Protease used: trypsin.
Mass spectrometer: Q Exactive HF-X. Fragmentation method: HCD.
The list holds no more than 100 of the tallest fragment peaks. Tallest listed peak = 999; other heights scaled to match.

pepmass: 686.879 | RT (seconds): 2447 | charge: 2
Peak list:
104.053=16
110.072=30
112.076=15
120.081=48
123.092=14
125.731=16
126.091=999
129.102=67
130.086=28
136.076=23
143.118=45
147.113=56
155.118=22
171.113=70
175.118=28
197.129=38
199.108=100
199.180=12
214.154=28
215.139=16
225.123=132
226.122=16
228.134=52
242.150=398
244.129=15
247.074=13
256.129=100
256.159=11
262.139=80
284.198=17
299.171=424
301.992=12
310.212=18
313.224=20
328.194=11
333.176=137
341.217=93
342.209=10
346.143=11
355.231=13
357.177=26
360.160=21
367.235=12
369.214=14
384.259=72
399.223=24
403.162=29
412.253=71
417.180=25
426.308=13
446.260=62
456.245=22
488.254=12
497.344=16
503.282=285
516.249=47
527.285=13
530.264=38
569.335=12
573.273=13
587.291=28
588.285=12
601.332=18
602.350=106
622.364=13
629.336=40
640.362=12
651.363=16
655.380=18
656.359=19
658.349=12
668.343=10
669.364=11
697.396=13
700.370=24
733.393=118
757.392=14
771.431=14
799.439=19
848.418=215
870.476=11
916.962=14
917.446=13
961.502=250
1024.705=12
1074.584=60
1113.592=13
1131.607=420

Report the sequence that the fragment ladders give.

For precursor m/z 686.879 and charge 2+: neutral mass 1371.743 Da.

Here is the y series, read from the C-terminus and starting from water plus a proton (19.018):
y1 147.113: +128.095 = K
y2 262.139: +115.026 = D
y3 333.176: +71.037 = A
y4 446.260: +113.084 = L/I
y5 503.282: +57.022 = G
y6 602.350: +99.068 = V
y7 733.393: +131.043 = M
y8 848.418: +115.025 = D
y9 961.502: +113.084 = L/I
y10 1074.584: +113.082 = L/I
y11 1131.607: +57.023 = G
What is left from the last y ion to MH+: 241.14 = perhaps L/I + Q (order unknown)

b series, N-terminal end first, starting from the mass of a proton (1.007):
b2 242.150: +241.143 = perhaps L/I + Q (order unknown)
b3 299.171: +57.021 = G
b4 412.253: +113.082 = L/I
b6 640.362: +228.109 = perhaps D + L/I, or E + V, or M + P (order unknown)
b8 870.476: +230.114 = perhaps M + V (order unknown)

Putting the steps together: <241.143>GLLDMVGLADK. This is not a full sequence. L is written for L/I.

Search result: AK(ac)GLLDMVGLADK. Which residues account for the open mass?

Gap 241.143 -> AK(ac) (241.143)
Calculated mass 1371.743 Da; observed 1371.743 Da.

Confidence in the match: 0.99
Annotated peaks: 104.053 -> imm M, 126.091 -> imm K(ac)-17, 129.102 -> y1-18, 130.086 -> y1-17, 143.118 -> imm K(ac), 147.113 -> y1, 171.113 -> internal GL, 214.154 -> a2, 225.123 -> b2-17, 228.134 -> internal K(ac)G, 242.150 -> b2, 244.129 -> y2-18, 247.074 -> internal DM, 262.139 -> y2, 284.198 -> internal GLL, 299.171 -> b3, 333.176 -> y3, 341.217 -> internal K(ac)GL, 346.143 -> internal DMV, 357.177 -> internal GLAD, 360.160 -> internal LDM, 384.259 -> a4, 399.223 -> internal GLLD, 403.162 -> internal DMVG, 412.253 -> b4, 446.260 -> y4, 503.282 -> y5, 602.350 -> y6, 640.362 -> b6, 651.363 -> y12^2+, 733.393 -> y7, 848.418 -> y8, 870.476 -> b8, 961.502 -> y9, 1074.584 -> y10, 1113.592 -> y11-18, 1131.607 -> y11